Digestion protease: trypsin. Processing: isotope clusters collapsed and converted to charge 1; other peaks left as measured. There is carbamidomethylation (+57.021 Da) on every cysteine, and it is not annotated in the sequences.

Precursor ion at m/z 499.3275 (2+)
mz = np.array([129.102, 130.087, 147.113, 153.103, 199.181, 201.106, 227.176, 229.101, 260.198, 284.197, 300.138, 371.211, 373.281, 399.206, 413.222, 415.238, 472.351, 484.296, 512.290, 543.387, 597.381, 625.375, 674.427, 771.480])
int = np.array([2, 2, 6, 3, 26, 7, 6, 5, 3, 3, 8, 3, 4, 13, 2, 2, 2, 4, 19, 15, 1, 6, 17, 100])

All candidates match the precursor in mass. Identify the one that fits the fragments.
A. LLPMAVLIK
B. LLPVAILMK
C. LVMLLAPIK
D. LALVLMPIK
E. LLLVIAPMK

LLPMAVLIK (A). How many b and y ions does each candidate match? 9 for A, 4 for B, 2 for C, 2 for D and 3 for E.

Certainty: 0.99
Explained peaks: 129.102 [y1-H2O], 130.087 [y1-NH3], 147.113 [y1], 199.181 [a2], 201.106 [PM-CO internal], 227.176 [b2], 229.101 [PM internal], 260.198 [y2], 284.197 [AVL internal], 300.138 [PMA internal], 373.281 [y3], 399.206 [PMAV internal], 413.222 [LPMA internal], 415.238 [MAVL internal], 472.351 [y4], 512.290 [PMAVL internal], 543.387 [y5], 597.381 [a6], 625.375 [b6], 674.427 [y6], 771.480 [y7]